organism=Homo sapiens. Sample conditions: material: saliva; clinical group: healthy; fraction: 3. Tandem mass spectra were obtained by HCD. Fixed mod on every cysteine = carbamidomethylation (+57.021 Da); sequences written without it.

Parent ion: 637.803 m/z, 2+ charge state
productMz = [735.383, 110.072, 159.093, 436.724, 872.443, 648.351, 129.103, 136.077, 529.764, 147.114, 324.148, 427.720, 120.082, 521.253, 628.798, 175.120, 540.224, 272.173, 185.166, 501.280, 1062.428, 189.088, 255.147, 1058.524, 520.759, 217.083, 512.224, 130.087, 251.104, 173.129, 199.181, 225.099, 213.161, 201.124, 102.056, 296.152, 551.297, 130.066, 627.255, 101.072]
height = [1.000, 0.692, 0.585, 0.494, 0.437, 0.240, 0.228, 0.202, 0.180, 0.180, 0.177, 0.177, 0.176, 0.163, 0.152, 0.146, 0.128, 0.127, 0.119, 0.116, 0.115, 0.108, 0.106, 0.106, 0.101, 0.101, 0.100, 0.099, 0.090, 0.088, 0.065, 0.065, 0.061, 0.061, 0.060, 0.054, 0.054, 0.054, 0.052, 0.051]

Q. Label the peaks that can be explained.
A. y1+ +R (175.120); y2+ +P (272.173); y4+ +TQ (501.280); y5+ +F (648.351); y6+ +S (735.383); y7+ +H (872.443); y7++ (436.724); y8+ +W (1058.524); y8++ (529.764); b2+ +SE (217.083); b4+ +WH (540.224); b5+ +S (627.255); y2-NH3+ (255.147); y7-H2O++ (427.720); y8-H2O++ (520.759); y8-NH3++ (521.253); a2+ (189.088); prec-H2O++ (628.798); internal-HS (225.099); internal-WH-CO (296.152); internal-WH (324.148); Imm-Q (101.072); Imm-E (102.056); Imm-H (110.072); Imm-F (120.082); Imm-W (159.093)

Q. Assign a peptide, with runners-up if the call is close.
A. SEWHSFTQPR (prob. 99%)

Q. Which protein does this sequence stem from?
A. Desmocollin-2 (DSC2, Q02487), residues 824 to 833 (other genes whose proteins hold it: 1).

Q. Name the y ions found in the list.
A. y1, y2, y4, y5, y6, y7 and y8.

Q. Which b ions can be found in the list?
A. b2, b4 and b5.